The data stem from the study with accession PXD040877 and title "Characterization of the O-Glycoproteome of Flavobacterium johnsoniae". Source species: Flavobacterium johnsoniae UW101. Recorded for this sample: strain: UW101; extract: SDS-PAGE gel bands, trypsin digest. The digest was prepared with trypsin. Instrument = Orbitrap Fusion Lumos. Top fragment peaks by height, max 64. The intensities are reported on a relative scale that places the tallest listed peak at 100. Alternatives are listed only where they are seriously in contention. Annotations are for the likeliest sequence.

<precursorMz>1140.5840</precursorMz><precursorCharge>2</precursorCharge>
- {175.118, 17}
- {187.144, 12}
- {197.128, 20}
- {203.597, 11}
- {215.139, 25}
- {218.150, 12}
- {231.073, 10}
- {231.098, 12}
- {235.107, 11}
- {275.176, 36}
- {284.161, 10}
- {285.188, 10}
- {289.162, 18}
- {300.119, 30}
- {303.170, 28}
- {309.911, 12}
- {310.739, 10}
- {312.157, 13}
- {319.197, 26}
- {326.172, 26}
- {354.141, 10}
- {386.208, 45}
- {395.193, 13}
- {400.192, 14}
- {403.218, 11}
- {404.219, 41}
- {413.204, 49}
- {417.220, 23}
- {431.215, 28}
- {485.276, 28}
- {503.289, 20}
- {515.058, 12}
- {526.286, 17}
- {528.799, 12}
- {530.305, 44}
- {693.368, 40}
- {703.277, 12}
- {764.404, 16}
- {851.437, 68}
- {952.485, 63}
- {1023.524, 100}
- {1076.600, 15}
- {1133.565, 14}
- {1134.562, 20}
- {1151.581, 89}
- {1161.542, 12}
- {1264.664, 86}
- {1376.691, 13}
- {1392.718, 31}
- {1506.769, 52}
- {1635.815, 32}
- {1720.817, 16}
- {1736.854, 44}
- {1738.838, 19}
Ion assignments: 175.12: y1, 289.16: y2, 417.22: y3, 530.31: y4, 693.37: y5, 764.40: y6, 851.44: y7, 952.49: y8, 1023.52: y9, 1151.58: y10, 1264.66: y11, 1392.72: y12, 1506.77: y13, 1635.82: y14, 1736.85: y15, 215.14: b2, 431.22: b4, 400.19: y3-NH3, 1133.57: y10-H2O, 1134.56: y10-NH3, 197.13: b2-H2O, 326.17: b3-H2O, 413.20: b4-H2O, 526.29: b5-H2O, 187.14: a2, 403.22: a4, 231.10: int. TE, 235.11: int. AY
Sequences that fit: {"ITESITENQLQATSAYLQNR": "90%"}
Modified residues: none | Mass error: +6.2 ppm | Share of listed intensity explained: 67% | Source protein: Heavy metal efflux pump, CzcA family (Fjoh_4462, A5FBE9) | Protein's organism: Flavobacterium johnsoniae | Precursor neutral mass: 2279.153 Da